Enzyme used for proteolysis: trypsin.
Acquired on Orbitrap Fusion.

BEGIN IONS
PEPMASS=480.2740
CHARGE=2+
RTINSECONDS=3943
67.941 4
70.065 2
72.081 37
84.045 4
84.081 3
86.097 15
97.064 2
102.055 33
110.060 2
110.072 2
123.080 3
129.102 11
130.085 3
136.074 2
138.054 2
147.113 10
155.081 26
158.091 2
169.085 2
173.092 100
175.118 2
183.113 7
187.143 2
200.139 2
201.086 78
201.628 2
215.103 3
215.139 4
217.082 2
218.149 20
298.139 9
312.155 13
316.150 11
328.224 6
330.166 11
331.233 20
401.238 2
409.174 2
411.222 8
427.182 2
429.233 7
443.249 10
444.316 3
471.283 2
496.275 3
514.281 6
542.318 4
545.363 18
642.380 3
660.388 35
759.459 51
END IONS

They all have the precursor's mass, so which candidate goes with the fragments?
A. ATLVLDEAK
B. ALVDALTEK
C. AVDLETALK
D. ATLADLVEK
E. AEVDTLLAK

Answer: E
The matched b and y ions number 3 for A, 1 for B, 2 for C, 2 for D and 8 for E.

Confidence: secure
Ion assignments:
a2 173.09
b2 201.09
y7 759.46
imm. V 72.08
y6 660.39
imm. E 102.06
y2 218.15
y3 331.23
y5 545.36
imm. L/I 86.10
int. DTL-H2O 312.16
int. VDT 316.15
y1-H2O 129.10
int. DTL 330.17
y1 147.11
int. DTLL 443.25
int. VDT-H2O 298.14
int. VDTL 429.23
int. TLL 328.22
imm. E-H2O 84.05
int. TL 215.14
y4 444.32
imm. K-NH3 84.08
y1-NH3 130.09
y6-H2O 642.38
int. VD 215.10
int. DT 217.08
int. TL-CO 187.14
y2-H2O 200.14